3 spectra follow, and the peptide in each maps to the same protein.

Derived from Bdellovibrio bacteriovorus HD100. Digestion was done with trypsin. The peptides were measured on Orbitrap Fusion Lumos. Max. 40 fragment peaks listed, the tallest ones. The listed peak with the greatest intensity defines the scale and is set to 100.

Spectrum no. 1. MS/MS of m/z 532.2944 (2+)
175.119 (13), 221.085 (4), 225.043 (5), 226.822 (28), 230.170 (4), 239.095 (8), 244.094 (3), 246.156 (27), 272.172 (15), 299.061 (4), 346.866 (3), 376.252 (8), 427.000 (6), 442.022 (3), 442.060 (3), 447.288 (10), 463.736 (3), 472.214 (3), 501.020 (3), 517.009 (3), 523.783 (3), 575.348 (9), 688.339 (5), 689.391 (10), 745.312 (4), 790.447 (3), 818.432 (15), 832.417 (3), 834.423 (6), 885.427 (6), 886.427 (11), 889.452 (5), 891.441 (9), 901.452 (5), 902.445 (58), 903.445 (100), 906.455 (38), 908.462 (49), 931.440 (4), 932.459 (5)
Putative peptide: [+304.2071]-AAQNEAR (very strong, 99%)
Peak assignments: 246.156: y2; 818.432: b5; 175.119: y1; 447.288: b2; 689.391: b4; 575.348: b3; 376.252: b1; 688.339: y6; 523.783: precursor-NH3²⁺; 472.214: y4-NH3

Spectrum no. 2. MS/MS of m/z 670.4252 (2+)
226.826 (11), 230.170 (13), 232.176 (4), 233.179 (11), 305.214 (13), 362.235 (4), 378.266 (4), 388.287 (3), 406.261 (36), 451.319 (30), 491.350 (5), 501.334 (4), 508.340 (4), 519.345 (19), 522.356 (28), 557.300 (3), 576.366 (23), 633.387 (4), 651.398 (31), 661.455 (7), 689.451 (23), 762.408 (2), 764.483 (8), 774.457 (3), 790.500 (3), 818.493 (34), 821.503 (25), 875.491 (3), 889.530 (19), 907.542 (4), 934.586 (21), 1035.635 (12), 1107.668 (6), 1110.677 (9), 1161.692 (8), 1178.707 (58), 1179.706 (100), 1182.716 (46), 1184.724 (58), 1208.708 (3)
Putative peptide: [+304.2071]-TLGIEAK[+304.2071] (very strong, 99%)
Peak assignments: 406.261: b1; 818.493: b5; 651.398: y3; 451.319: y1; 522.356: y2; 821.503: y5; 576.366: b3; 689.451: b4; 934.586: y6; 889.530: b6; 519.345: b2; 305.214: whole tag; 764.483: y4; 661.455: a4; 491.350: a2; 633.387: y3-H2O; 501.334: b2-H2O; 378.266: a1; 790.500: a5

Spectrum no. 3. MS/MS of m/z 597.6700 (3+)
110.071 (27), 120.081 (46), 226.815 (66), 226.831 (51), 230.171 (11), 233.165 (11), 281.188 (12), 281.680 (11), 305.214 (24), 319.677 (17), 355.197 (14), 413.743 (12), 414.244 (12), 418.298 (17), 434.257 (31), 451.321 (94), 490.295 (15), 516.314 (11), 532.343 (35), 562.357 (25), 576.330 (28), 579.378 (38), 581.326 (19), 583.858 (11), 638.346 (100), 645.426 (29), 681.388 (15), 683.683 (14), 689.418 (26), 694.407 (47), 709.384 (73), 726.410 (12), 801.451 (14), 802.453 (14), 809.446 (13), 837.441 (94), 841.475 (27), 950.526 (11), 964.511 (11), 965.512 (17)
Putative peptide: [+304.2071]-EFGAQLFDQK[+304.2071] (very strong, 99%)
Peak assignments: 638.346: b3; 451.321: y1; 837.441: b5; 709.384: b4; 694.407: y3; 120.081: F immonium; 579.378: y2; 434.257: b1; 841.475: y4; 562.357: y2-NH3; 305.214: whole tag; 581.326: b2; 681.388: a4; 809.446: a5; 950.526: b6; 281.680: y2-NH3²⁺

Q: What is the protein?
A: PLD phosphodiesterase domain-containing protein (Bd3603, Q6MHE6).

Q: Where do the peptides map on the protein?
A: AAQNEAR (130-136), TLGIEAK (564-570), EFGAQLFDQK (613-622).

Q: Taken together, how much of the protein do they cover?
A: The sequence coverage is 24 of 684 residues, equal to 4%.